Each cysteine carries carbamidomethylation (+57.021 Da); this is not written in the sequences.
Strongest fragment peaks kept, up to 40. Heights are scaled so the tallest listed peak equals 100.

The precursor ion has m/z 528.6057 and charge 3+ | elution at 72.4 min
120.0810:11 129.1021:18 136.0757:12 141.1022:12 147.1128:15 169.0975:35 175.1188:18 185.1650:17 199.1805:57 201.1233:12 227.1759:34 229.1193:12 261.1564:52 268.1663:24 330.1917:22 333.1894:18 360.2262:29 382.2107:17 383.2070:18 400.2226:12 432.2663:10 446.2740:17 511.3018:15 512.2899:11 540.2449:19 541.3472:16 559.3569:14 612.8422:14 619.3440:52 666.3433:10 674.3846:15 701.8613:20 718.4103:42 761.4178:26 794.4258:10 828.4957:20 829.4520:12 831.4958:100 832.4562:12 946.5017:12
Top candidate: QGVPVLDGTDAEGVAR (prob. 0.60)
Measured neutral mass: 1582.795 Da
Fragment annotation: [(175.1188, "y1"), (382.2107, "b4")]
Likely co-fragmented peptide: QGGEPAVNASDLIASR, charge 3, m/z 528.94; its peaks: y3 333.1894, y4 446.2740, b6 540.2449, y5 559.3569, y6 674.3846, y7 761.4178, y8 832.4562, y9 946.5017

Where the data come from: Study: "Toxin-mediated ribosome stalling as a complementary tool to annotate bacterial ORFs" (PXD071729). Source species: Mycobacterium tuberculosis H37Rv. enzyme=trypsin. Acquisition was done on Orbitrap Eclipse.